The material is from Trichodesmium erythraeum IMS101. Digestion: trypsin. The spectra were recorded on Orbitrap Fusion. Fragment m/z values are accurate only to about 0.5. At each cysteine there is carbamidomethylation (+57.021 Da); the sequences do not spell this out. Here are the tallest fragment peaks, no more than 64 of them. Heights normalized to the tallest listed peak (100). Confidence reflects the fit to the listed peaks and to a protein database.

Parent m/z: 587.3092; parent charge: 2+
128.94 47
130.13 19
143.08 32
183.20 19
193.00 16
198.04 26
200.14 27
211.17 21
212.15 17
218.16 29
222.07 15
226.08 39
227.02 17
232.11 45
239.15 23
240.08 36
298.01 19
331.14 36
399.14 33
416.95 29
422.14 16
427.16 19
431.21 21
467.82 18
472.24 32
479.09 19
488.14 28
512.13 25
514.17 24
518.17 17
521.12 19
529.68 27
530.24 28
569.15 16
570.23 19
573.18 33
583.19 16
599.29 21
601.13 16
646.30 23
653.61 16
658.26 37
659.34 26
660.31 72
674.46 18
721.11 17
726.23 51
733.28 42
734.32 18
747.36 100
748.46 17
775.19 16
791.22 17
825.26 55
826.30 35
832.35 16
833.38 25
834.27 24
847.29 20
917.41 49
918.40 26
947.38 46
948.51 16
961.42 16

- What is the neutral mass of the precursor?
  That works out to 1172.604 Da: (m/z − 1.00728) × 2.

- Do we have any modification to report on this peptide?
  No reportable modification.

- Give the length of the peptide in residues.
  Number of residues: 11.

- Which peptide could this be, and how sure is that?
  QQGISDDVIAK
Probability: 99%
Lower-ranked matches: nothing close

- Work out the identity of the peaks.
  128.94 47 ?
130.13 19 ?
143.08 32 ?
183.20 19 ?
193.00 16 ?
198.04 26 ?
200.14 27 y2-H2O
211.17 21 ?
212.15 17 ?
218.16 29 y2
222.07 15 ?
226.08 39 ?
227.02 17 ?
232.11 45 ?
239.15 23 b2-H2O
240.08 36 b2-NH3
298.01 19 ?
331.14 36 y3
399.14 33 ?
416.95 29 ?
422.14 16 ?
427.16 19 b4
431.21 21 ?
467.82 18 ?
472.24 32 ?
479.09 19 ?
488.14 28 ?
512.13 25 ?
514.17 24 b5
518.17 17 ?
521.12 19 ?
529.68 27 ?
530.24 28 ?
569.15 16 ?
570.23 19 ?
573.18 33 ?
583.19 16 ?
599.29 21 ?
601.13 16 ?
646.30 23 ?
653.61 16 ?
658.26 37 ?
659.34 26 ?
660.31 72 y6
674.46 18 ?
721.11 17 ?
726.23 51 b7-H2O
733.28 42 ?
734.32 18 ?
747.36 100 y7
748.46 17 y7 13C
775.19 16 ?
791.22 17 ?
825.26 55 ?
826.30 35 ?
832.35 16 ?
833.38 25 ?
834.27 24 ?
847.29 20 ?
917.41 49 y9
918.40 26 y9 13C
947.38 46 ?
948.51 16 ?
961.42 16 ?

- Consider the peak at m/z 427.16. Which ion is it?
  The ion b4 gives the peak at m/z 427.16; it corresponds to the first 4 residues (QQGI), charge 1+.

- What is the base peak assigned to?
  It is y7 at m/z 747.36: the last 7 residues (SDDVIAK), charge 1+.

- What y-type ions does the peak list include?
  y2, y3, y6, y7 and y9.